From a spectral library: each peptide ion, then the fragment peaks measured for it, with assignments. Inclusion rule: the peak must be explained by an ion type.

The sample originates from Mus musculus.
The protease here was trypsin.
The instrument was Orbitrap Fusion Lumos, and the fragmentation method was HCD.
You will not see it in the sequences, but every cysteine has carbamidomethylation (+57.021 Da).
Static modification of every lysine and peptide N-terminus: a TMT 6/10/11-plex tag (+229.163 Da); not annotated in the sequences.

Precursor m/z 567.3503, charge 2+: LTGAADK
230.113 2 int. TGA
230.170 100 tag ion
315.260 29 a1
343.254 39 b1
376.276 75 y1
416.307 4 a2
426.292 2 b2-H2O
444.302 16 b2
473.330 2 a3
491.303 14 y2
501.324 13 b3
544.366 9 a4
558.345 9 prec-H2O²⁺
562.340 20 y3
572.361 22 b4
615.404 3 a5
633.377 9 y4
643.397 14 b5
690.398 34 y5
758.425 52 b6
773.435 3 y6-H2O
791.446 68 y6
Estimated confidence: 99%

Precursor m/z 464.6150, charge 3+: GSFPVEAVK
120.081 2 immonium F
169.133 3 int. PV-CO
197.128 1 int. PV
230.170 9 tag ion
287.192 2 b1
326.171 1 int. PVE
346.229 5 a2
356.213 1 b2-H2O
374.224 21 b2
376.276 36 y1
475.344 19 y2
493.297 29 a3
503.282 3 b3-H2O
521.292 100 b3
546.381 17 y3
618.345 4 b4
657.413 5 y4-H2O
675.424 17 y4
689.418 9 a5
717.413 12 b5
774.492 2 y5
818.461 2 a6
846.455 5 b6
Estimated confidence: 99%

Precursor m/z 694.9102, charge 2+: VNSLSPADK
201.124 7 int. SL
230.170 100 tag ion
301.244 31 a1
329.239 29 b1
376.276 77 y1
415.286 5 a2
443.282 22 b2
491.303 14 y2
502.319 15 a3
512.304 5 b3-H2O
530.314 36 b3
562.340 4 y3
615.403 20 a4
625.387 7 b4-H2O
643.398 36 b4
659.393 81 y4
685.906 10 prec-H2O²⁺
686.399 13 prec-NH3²⁺
702.436 12 a5
712.419 7 b5-H2O
730.430 62 b5
746.425 49 y5
859.509 12 y6
898.519 6 b7
946.541 15 y7
1013.546 45 b8
1042.574 4 y8-H2O
1043.560 4 y8-NH3
1060.584 31 y8
Estimated confidence: 99%

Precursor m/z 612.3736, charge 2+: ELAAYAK
230.170 100 tag ion
331.218 28 a1
359.213 51 b1
376.276 62 y1
444.302 3 a2
447.313 9 y2
472.297 9 b2
543.333 11 b3
603.368 7 prec-H2O²⁺
603.861 18 prec-NH3²⁺
610.376 9 y3
614.371 16 b4
681.413 8 y4
749.440 3 a5
752.451 9 y5
777.434 8 b5
820.476 9 a6
848.471 44 b6
865.534 47 y6
Estimated confidence: 99%